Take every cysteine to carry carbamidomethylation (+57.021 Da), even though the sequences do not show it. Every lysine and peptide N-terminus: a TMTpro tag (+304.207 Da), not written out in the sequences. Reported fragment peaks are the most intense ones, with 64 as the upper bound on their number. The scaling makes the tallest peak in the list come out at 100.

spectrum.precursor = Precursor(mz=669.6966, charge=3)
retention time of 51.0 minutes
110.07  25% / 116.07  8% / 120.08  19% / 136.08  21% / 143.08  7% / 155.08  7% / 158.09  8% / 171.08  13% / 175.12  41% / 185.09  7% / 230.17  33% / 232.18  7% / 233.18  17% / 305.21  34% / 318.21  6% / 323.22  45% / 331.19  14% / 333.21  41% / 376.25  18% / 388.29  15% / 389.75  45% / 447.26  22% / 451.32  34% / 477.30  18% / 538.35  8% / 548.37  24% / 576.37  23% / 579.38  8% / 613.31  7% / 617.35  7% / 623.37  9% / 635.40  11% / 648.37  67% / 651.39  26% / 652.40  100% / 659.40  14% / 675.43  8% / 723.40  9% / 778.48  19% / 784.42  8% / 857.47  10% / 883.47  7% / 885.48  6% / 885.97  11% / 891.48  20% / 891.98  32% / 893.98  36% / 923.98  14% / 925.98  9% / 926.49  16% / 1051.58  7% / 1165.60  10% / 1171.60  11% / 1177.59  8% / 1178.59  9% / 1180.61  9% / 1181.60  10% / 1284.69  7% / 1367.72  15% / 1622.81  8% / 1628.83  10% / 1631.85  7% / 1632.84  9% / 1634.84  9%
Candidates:
* ATVM(+15.99)LYDDGNKR (prob. 99%)
Backbone bonds with an ion: 8 of 11
Protein: Vasodilator-stimulated phosphoprotein (VASP, P50552)
Species: Homo sapiens
Precursor neutral mass: 2006.068 Da
Assignments: {"648.37": "precursor-64^3", "389.75": "y4^2", "175.12": "y1", "305.21": "cleaved tag", "548.37": "a3", "576.37": "b3", "447.26": "y5^2", "136.08": "imm(Y)", "778.48": "y4", "477.30": "b2", "376.25": "b1", "1367.72": "y9-64", "659.40": "b4-64", "1171.60": "y7", "1165.60": "b8-64", "723.40": "b4", "158.09": "y1-17", "1284.69": "y8"}

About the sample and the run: The sample was sourced from Homo sapiens. Digestion enzyme: trypsin. Instrument: Orbitrap Exploris 480 (fragmentation by HCD).